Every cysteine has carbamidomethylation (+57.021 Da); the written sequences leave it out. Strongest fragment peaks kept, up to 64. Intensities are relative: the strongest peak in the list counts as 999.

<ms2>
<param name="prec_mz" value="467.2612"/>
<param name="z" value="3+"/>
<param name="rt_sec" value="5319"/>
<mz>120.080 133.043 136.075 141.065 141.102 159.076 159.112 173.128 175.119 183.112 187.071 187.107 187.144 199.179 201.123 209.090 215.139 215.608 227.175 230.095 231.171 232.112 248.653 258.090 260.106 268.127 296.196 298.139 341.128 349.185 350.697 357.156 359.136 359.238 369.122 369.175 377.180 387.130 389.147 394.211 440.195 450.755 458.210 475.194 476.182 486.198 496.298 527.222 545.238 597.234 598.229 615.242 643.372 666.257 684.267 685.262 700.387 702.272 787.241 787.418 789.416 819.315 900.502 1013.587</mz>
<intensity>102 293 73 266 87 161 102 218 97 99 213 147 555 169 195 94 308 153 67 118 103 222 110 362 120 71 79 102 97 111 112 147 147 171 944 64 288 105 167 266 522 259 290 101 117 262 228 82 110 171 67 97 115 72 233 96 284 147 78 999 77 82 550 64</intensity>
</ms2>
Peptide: ADVTLLSGFHALR [0.99]
Mass error: -0.1 ppm
Explained intensity: 31%
Bond coverage: 9 of 12
Neutral mass: 1398.762 Da
Termini: one end was not made by the enzyme
Peak identities: 120.080 (Imm-F); 159.076 (a2); 175.119 (y1); 187.071 (b2); 248.653 (y4++); 268.127 (b3-H2O); 350.697 (y6++); 359.238 (y3); 369.175 (b4-H2O); 394.211 (y7++); 450.755 (y8++); 496.298 (y4); 643.372 (y5); 700.387 (b7); 787.418 (y7); 900.502 (y8); 1013.587 (y9)

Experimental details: The biological material was derived from Homo sapiens. The sample: material: L-PRF conditioned medium; extract: conditioned medium, 3 kDa ultrafiltration. Proteins were subjected to digestion with trypsin. Acquisition details: instrument LTQ Orbitrap Elite, fragmentation HCD.